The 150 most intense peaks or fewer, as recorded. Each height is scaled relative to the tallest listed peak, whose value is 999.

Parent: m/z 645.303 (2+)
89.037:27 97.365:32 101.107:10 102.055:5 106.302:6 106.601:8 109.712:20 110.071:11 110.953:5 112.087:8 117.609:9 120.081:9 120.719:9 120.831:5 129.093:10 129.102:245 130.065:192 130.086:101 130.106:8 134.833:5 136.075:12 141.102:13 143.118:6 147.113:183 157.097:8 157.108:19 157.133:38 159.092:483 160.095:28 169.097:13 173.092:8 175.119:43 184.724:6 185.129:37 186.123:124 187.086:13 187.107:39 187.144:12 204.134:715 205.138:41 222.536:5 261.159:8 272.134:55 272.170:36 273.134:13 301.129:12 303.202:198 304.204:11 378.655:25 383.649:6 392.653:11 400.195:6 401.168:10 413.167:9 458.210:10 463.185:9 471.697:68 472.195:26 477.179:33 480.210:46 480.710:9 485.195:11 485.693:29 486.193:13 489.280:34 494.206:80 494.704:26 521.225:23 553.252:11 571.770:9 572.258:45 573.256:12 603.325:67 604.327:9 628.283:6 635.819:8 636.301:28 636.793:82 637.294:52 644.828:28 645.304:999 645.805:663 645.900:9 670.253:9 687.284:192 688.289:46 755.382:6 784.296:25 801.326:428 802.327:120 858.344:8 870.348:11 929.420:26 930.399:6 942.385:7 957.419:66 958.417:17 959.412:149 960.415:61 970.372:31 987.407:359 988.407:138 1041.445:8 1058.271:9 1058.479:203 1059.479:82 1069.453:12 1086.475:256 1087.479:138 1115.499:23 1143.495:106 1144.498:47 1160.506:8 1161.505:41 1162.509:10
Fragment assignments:
- y1, 147.113
- y2, 204.134
- y3, 303.202
- y4, 489.280
- y5, 603.325
- b2, 272.134
- b3, 458.210
- b4, 572.258
- b5, 687.284
- b6, 801.326
- b6(2+), 401.168
- b7, 987.407
- b7(2+), 494.206
- b8, 1086.475
- b9, 1143.495
- y1-18, 129.102
- y1-17, 130.086
- y2-18, 186.123
- y2-17, 187.107
- y9-18, 1115.499
- b5-17, 670.253
- b6-17, 784.296
- b6-17(2+), 392.653
- b7-17, 970.372
- b7-17(2+), 485.693
- b8-17, 1069.453
- a7, 959.412
- a8, 1058.479
- p-18(2+), 636.301
- p-17(2+), 636.793
- p(2+), 645.304
- int(VG), 157.097
- int(WN-28), 273.134
- int(WN), 301.129
- int(NWV), 400.195
- imm(K), 101.107
- imm(R-17), 112.087
- imm(W), 159.092
- y1-18 M+1, 130.106
- imm(W) M+1, 160.095
- y2 M+1, 205.138
- y3 M+1, 304.204
- b7-17(2+) M+1, 486.193
- b7(2+) M+1, 494.704
- b4 M+1, 573.256
- y5 M+1, 604.327
- p-17(2+) M+1, 637.294
- p(2+) M+1, 645.805
- b5 M+1, 688.289
- b6 M+1, 802.327
- a7 M+1, 960.415
- b7 M+1, 988.407
- a8 M+1, 1059.479
- b8 M+1, 1087.479
- b9 M+1, 1144.498
What it could be:
* RDWNDNWVGK, probability 0.99
PTMs: none
Elemental formula: C57H80N18O17
Explained intensity: 85%
Cleavages seen: 8 of 9
Taxon: Paracoccus denitrificans
Observed mass: 1288.591 Da

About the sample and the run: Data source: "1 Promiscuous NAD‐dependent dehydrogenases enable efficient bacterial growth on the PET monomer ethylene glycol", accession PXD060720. Sample origin: Paracoccus denitrificans SD1. Cleaved with trypsin. Fragmentation was carried out by HCD, with Orbitrap Exploris 480 as the instrument.